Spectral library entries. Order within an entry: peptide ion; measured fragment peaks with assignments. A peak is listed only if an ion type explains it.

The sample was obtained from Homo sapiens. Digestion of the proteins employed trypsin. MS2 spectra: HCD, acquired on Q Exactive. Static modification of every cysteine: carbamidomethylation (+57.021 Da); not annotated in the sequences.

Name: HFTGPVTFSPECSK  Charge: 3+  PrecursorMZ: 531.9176
130.086 : 0.057 y1-NH3+
133.043 : 0.097 imm(C(cam))
147.113 : 0.081 y1+
207.112 : 0.088 int. FS-CO
227.101 : 0.089 int. PE
235.108 : 0.084 int. FS
257.138 : 0.109 a2+
270.632 : 0.074 b5++
285.135 : 0.539 b2+
310.638 : 0.541 y5++
354.157 : 0.052 y6++
361.684 : 0.116 b7-H2O++
370.689 : 0.122 b7++
387.135 : 0.081 int. PEC
394.175 : 0.258 y3+
443.203 : 0.879 b4+
469.209 : 0.064 y8-H2O++
611.329 : 0.094 a6+
620.269 : 1.000 y5+
639.323 : 0.392 b6+
707.300 : 0.705 y6+
722.363 : 0.537 b7-H2O+
740.375 : 0.294 b7+
854.367 : 0.375 y7+
955.425 : 0.099 y8+
Reliability: very strong, 99%

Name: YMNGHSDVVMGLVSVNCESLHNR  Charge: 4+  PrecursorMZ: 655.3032
136.076 : 0.361 imm(Y)
143.117 : 0.106 int. GL-CO
159.112 : 0.237 int. VS-CO
171.113 : 0.070 int. GL
175.118 : 0.045 y1+
187.107 : 0.194 int. VS
189.069 : 0.092 int. MG
267.115 : 0.097 a2+
270.179 : 0.078 int. GLV
289.162 : 0.201 y2+
302.152 : 0.194 int. MGL
426.222 : 0.315 y3+
515.234 : 0.383 y8++
539.299 : 0.063 y4+
564.764 : 0.257 y9++
608.279 : 1.000 y10++
626.341 : 0.329 y5+
649.306 : 0.066 y11-NH3++
657.815 : 0.367 y11++
742.867 : 0.369 y13++
755.379 : 0.203 y6+
805.293 : 0.221 b7+
808.385 : 0.189 y14++
876.368 : 0.189 a8+
886.354 : 0.069 b8-H2O+
904.361 : 0.744 b8+
915.416 : 0.349 y7+
1003.428 : 0.495 b9+
1029.453 : 0.640 y8+
1128.524 : 0.207 y9+
1191.492 : 0.175 b11+
1215.561 : 0.516 y10+
Reliability: very strong, 99%